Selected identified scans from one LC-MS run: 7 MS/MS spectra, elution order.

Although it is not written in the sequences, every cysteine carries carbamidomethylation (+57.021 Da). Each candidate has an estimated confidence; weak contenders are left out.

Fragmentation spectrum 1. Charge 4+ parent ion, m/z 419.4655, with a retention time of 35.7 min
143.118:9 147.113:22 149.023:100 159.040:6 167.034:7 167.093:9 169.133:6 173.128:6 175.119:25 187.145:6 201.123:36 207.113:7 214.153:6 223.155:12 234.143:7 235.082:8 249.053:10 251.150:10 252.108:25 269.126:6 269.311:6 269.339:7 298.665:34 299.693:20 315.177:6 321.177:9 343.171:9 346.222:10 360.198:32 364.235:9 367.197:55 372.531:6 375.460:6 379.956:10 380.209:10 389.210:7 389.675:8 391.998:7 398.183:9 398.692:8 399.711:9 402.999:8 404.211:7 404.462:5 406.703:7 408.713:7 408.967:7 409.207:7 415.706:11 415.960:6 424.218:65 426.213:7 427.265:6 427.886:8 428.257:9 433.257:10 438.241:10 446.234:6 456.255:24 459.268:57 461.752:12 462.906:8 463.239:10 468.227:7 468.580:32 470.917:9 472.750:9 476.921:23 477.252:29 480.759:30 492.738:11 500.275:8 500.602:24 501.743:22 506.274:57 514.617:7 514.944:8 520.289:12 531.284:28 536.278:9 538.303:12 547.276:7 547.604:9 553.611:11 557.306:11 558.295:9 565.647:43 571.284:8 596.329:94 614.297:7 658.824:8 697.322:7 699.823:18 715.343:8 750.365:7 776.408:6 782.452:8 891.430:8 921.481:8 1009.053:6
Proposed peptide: [Carbamyl]-DIRGETLNHHVNAR [very strong, 99%]
Precursor mass error: -1.0 ppm | Stretches of unproven order: R3-E5, N12-A13
Assignments:
| m/z | ion |
|---|---|
| 159.040 | b1 |
| 175.119 | y1 |
| 298.665 | y5++ |
| 343.171 | y3-NH3 |
| 360.198 | y3 |
| 367.197 | y6++ |
| 379.956 | y13++++ |
| 380.209 | y13++++ isotope |
| 415.706 | y7-NH3++ |
| 424.218 | y7++ |
| 456.255 | int. IRGE |
| 459.268 | y4 |
| 468.580 | y12+++ |
| 480.759 | y8++ |
| 506.274 | y13+++ |
| 531.284 | y9++ |
| 596.329 | y5 |
| 697.322 | b6-H2O |
| 715.343 | b6 |

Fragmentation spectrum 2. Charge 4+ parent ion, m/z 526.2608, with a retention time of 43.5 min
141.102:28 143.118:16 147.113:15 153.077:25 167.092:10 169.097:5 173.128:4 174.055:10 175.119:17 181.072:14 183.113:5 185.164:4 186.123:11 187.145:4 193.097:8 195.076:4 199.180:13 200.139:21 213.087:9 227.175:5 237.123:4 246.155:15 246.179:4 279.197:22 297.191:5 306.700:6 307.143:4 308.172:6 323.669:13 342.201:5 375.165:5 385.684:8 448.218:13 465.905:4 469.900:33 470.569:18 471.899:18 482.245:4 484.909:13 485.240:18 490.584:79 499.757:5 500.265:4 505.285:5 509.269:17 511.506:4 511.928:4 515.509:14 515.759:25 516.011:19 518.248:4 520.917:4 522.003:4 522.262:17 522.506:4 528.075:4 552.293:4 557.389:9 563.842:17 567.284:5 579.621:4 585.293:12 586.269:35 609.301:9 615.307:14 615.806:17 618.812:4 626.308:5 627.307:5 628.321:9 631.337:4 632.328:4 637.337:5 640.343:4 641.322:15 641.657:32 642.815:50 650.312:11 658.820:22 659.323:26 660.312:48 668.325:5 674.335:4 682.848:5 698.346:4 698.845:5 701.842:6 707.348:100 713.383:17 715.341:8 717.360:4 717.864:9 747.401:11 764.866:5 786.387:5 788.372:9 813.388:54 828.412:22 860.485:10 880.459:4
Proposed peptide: [Carbamyl]-HPAKPDPSGECNPDLRLR [very strong, 99%]
Precursor mass error: +0.8 ppm | Stretches of unproven order: P2-A3, G9-D14, L15-L17
Assignments:
| m/z | ion |
|---|---|
| 153.077 | a1 |
| 175.119 | y1 |
| 181.072 | b1 |
| 279.197 | y4++ |
| 297.191 | int. PAK |
| 471.899 | y12+++ |
| 509.269 | int. PAKPD |
| 522.003 | precursor-NH3++++ |
| 557.389 | y4 |
| 585.293 | y15+++ |
| 615.307 | y10++ |
| 615.806 | y10++ isotope |
| 641.322 | y17+++ |
| 641.657 | y17+++ isotope |
| 650.312 | y11-NH3++ |
| 658.820 | y11++ |
| 659.323 | y11++ isotope |
| 698.346 | y12-H2O++ |
| 698.845 | y12-H2O++ isotope |
| 707.348 | y12++ |
| 764.866 | y13++ |
| 786.387 | b7 |
| 813.388 | y14++ |

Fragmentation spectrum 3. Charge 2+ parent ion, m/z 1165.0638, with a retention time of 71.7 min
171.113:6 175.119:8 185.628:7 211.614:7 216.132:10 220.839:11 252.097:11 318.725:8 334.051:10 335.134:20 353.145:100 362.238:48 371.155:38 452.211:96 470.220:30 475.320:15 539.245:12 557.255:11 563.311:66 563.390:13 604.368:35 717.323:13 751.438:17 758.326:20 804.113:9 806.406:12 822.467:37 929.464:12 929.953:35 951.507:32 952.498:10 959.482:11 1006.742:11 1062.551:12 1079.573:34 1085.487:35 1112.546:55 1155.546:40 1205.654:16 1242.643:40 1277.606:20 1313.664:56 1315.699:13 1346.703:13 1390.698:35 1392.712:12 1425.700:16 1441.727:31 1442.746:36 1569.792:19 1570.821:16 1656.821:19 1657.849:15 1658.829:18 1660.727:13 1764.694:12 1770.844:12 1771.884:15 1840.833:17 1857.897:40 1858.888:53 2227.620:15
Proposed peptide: [Acetyl]-QTTVSNSQQAYQEAFEISKK [very strong, 99%]
Precursor mass error: -4.4 ppm | Stretches of unproven order: Q1-V4, S18-K20
Assignments:
| m/z | ion |
|---|---|
| 362.238 | y3 |
| 475.320 | y4 |
| 604.368 | y5 |
| 751.438 | y6 |
| 822.467 | y7 |
| 929.464 | y16++ |
| 951.507 | y8 |
| 1062.551 | y9-NH3 |
| 1079.573 | y9 |
| 1242.643 | y10 |
| 1313.664 | y11 |
| 1441.727 | y12 |
| 1569.792 | y13 |
| 1656.821 | y14 |
| 1770.844 | y15 |
| 1857.897 | y16 |
| 1858.888 | y16 isotope |

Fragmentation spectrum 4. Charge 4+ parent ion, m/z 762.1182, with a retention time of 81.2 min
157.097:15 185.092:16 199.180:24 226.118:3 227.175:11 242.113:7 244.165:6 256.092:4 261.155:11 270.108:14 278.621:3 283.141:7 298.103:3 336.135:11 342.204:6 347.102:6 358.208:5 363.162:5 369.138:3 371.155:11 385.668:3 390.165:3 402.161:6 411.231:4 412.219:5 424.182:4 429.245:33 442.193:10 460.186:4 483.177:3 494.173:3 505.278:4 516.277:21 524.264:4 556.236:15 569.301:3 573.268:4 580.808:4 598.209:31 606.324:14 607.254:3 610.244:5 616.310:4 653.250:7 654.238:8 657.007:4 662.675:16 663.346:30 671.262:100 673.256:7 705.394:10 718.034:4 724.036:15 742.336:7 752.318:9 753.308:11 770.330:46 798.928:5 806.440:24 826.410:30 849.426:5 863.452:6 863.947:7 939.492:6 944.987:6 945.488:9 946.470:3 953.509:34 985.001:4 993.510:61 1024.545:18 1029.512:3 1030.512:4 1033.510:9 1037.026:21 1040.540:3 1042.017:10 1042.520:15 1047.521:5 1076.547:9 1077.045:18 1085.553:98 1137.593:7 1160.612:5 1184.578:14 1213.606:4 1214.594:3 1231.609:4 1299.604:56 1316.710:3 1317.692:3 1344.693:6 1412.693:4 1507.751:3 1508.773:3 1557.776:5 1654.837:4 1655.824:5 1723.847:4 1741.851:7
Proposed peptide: [Acetyl]-M[Oxidation]DATANDVPSPYEVRGFPTIYFSPANK [strong, 90%]
Precursor mass error: +6.9 ppm | Stretches of unproven order: M1-V8, V14-F17, P24-A25, N26-K27
Assignments:
| m/z | ion |
|---|---|
| 261.155 | y2 |
| 283.141 | int. PAN |
| 390.165 | int. PYE |
| 402.161 | int. TAND |
| 412.219 | y4-NH3 |
| 429.245 | y4 |
| 516.277 | y5 |
| 569.301 | y10++ |
| 662.675 | y17+++ |
| 663.346 | y6 |
| 724.036 | y19+++ |
| 798.928 | y14++ |
| 826.410 | y7 |
| 863.452 | y15++ |
| 863.947 | y15++ isotope |
| 939.492 | y8 |
| 944.987 | y16++ |
| 945.488 | y16++ isotope |
| 985.001 | y17-NH3++ |
| 993.510 | y17++ |
| 1037.026 | y18++ |
| 1040.540 | y9 |
| 1076.547 | y19-H2O++ |
| 1077.045 | y19-NH3++ |
| 1085.553 | y19++ |
| 1137.593 | y10 |

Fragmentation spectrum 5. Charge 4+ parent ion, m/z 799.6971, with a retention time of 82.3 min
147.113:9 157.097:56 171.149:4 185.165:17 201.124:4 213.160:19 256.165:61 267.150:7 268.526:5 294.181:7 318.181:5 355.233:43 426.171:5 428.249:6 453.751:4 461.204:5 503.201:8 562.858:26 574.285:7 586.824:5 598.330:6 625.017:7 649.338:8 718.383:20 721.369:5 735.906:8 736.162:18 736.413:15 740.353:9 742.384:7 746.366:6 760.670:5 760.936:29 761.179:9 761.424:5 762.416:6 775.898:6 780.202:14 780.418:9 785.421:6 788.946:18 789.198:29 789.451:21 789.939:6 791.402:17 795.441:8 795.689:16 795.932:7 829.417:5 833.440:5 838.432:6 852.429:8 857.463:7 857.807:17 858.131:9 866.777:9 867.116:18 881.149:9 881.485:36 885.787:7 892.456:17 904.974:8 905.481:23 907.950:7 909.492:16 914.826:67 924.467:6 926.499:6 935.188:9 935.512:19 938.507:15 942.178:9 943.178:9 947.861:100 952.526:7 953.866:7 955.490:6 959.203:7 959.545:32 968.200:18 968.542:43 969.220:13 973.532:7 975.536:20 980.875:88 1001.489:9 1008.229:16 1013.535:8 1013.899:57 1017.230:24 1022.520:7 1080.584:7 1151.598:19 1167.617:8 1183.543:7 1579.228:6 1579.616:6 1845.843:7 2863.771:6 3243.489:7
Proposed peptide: [Carbamyl]-IVVVTAGVRQQEGESRLNLVQRNVNVFK [strong, 90%]
Precursor mass error: -1.4 ppm | Stretches of unproven order: G7-E12, G13-N25
Assignments:
| m/z | ion |
|---|---|
| 147.113 | y1 |
| 157.097 | b1 |
| 256.165 | b2 |
| 294.181 | y2 |
| 355.233 | b3 |
| 625.017 | y16+++ |
| 735.906 | y26++++ |
| 736.162 | y26++++ isotope |
| 736.413 | y26++++ 2nd isotope |
| 760.670 | y27++++ |
| 795.441 | precursor-NH3++++ |
| 795.689 | precursor-NH3++++ isotope |
| 857.463 | y22+++ |
| 881.149 | y23+++ |
| 914.826 | y24+++ |
| 935.188 | b25+++ |
| 947.861 | y25+++ |
| 968.200 | b26+++ |
| 968.542 | b26+++ isotope |
| 980.875 | y26+++ |
| 1013.899 | y27+++ |
| 1017.230 | b27+++ |

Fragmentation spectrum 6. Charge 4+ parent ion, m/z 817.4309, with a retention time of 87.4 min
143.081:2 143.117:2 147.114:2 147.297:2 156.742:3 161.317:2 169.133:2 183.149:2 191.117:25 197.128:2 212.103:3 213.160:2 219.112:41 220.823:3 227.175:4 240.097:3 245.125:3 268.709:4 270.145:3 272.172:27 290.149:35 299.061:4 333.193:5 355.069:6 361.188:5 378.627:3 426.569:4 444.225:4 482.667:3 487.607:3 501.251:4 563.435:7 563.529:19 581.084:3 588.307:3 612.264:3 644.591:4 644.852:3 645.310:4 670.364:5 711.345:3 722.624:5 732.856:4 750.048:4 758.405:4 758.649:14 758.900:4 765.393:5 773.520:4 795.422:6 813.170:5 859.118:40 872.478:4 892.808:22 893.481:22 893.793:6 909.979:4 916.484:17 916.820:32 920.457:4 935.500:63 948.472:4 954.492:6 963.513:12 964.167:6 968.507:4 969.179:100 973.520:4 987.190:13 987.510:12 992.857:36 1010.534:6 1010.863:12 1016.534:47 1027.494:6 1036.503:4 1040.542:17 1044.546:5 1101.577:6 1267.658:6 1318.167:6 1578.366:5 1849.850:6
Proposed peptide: FAAATGATPIAGRFTPGTFTNQIQAAFREPR as its M+1 isotope [strong, 90%]
Stretches of unproven order: F1-A2, P9-A11, G12-E29, P30-R31
Assignments:
| m/z | ion |
|---|---|
| 143.081 | int. AA |
| 191.117 | a2 |
| 219.112 | b2 |
| 270.145 | int. ATP |
| 272.172 | y2 |
| 290.149 | b3 |
| 333.193 | a4 |
| 361.188 | b4 |
| 444.225 | b5-H2O |
| 501.251 | b6-H2O |
| 758.405 | y6-NH3 |
| 765.393 | y20+++ |
| 859.118 | y23+++ |
| 892.808 | y24+++ |
| 909.979 | b19-NH3++ |
| 916.484 | y25+++ |
| 916.820 | y25+++ isotope |
| 935.500 | y26+++ |
| 954.492 | b11-H2O |
| 969.179 | y27+++ |
| 992.857 | y28+++ |
| 1016.534 | y29+++ |

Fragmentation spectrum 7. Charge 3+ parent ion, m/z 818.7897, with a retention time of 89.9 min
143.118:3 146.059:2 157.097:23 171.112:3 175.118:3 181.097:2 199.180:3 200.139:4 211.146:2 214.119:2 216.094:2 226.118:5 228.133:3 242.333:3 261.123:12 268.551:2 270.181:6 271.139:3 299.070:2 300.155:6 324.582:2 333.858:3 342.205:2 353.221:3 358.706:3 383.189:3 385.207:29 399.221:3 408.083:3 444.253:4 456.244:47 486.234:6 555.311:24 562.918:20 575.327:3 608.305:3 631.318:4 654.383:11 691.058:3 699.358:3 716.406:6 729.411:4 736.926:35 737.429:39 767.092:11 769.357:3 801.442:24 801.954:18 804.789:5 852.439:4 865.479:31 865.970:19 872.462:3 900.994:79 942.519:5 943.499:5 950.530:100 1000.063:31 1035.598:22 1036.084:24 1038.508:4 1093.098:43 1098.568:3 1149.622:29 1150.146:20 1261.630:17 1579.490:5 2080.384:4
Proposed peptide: [Carbamyl]-ILDAVVAQEPLHRGGGQIIPTAR [very strong, 99%]
Precursor mass error: -1.2 ppm | Stretches of unproven order: P10-I19, P20-A22
Assignments:
| m/z | ion |
|---|---|
| 143.118 | int. AV-CO |
| 157.097 | b1 |
| 171.112 | int. AV |
| 175.118 | y1 |
| 211.146 | int. PL |
| 214.119 | y4-NH3++ |
| 270.181 | b2 |
| 300.155 | int. LDA |
| 385.207 | b3 |
| 399.221 | int. LDAV |
| 444.253 | y4 |
| 456.244 | b4 |
| 555.311 | b5 |
| 654.383 | b6 |
| 736.926 | y14++ |
| 737.429 | y14++ isotope |
| 801.442 | y15++ |
| 865.479 | y16++ |
| 900.994 | y17++ |
| 950.530 | y18++ |
| 1000.063 | y19++ |
| 1093.098 | y21++ |
| 1149.622 | y22++ |

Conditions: Species sampled: Homo sapiens. Experimental condition: strain: NB4; material: cells; medium: RPMI-1640; method: label-free nanoLC-MS/MS, Q Exactive, Top10 HCD. The protein sample was treated with trypsin for digestion. Fragmentation type: HCD.